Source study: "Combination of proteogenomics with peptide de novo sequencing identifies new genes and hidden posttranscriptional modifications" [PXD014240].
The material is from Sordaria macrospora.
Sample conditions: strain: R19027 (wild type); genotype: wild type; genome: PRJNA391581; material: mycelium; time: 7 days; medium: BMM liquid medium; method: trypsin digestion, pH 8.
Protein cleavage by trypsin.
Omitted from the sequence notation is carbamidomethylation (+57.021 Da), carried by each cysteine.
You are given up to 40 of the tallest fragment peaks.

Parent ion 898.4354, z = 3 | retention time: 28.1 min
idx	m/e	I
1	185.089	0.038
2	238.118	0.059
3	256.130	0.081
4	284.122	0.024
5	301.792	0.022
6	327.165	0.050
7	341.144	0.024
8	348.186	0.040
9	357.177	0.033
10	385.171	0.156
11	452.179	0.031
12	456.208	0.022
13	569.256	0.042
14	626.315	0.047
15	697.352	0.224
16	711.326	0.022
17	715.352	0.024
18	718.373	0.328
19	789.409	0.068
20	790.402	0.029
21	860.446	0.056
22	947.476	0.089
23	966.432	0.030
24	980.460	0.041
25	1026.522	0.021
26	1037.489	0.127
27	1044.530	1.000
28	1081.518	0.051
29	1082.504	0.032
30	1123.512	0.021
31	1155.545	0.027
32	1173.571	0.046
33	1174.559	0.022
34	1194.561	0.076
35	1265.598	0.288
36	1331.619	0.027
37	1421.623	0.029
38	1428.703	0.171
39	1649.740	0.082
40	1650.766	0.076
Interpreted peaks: 348.186 y3, 718.373 y7, 789.409 y8, 860.446 y9, 947.476 y10, 1044.530 y11, 1173.571 y12, 1428.703 y15, 569.256 b6, 1194.561 b12, 1265.598 b13, 1026.522 y11-H2O, 238.118 int(APS-H2O), 256.130 int(APS), 284.122 int(EGP), 327.165 int(AAPS), 341.144 int(EGPG), 385.171 int(PSAE), 626.315 int(PEKEAA)
Possible identities:
1) VEGPGEPEKEAAAPSAEPSAAPSSVSNK, 0.90
Mods: none; Chemical formula: C113H181N31O45; Calculated mass: 2692.2828 Da; Mass error: +0.6 ppm; Protein match: Zn(2)-C6 fungal-type domain-containing protein (SMACR_06626, A0A8S8ZQ81); Residues: 354-381; Species: Sordaria macrospora; Residues whose order the peaks leave open: V1-E6, P7-A12, P14-A16, P22-V25, S26-K28